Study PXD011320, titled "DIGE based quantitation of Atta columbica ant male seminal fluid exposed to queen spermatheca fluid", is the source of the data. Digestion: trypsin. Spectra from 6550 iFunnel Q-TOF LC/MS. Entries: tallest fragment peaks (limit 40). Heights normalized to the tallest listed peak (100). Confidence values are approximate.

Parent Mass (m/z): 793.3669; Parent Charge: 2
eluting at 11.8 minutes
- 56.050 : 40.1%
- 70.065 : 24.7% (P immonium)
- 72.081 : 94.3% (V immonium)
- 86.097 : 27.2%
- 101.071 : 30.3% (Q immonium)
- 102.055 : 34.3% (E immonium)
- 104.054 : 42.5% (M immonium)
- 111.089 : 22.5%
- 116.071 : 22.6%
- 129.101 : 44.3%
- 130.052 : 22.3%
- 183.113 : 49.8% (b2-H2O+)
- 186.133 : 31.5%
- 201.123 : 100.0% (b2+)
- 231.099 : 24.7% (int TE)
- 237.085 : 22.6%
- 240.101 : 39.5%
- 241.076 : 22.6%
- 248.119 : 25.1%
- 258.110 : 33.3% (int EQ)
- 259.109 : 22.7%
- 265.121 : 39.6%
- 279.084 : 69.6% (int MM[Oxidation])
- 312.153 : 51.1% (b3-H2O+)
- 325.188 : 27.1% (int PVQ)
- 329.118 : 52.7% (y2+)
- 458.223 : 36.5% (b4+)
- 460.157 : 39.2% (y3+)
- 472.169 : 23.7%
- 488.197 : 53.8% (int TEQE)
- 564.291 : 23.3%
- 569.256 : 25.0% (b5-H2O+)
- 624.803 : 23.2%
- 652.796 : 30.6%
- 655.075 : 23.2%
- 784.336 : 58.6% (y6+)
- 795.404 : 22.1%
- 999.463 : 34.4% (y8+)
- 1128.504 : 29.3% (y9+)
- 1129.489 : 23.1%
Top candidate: VTEQESKPVQMM[Oxidation]Y
Match confidence: strong, 95%
Modifications: oxidation on M12
Theoretical neutral mass: 1584.7164 Da
Error: +1.8 ppm
Cleavages seen: 6 of 12
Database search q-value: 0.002
Neutral mass: 1584.719 Da
Cleavage: one end was not made by the enzyme
Order not shown by the fragments: V1-T2, E3-Q4, S6-K7, P8-Q10, M12-Y13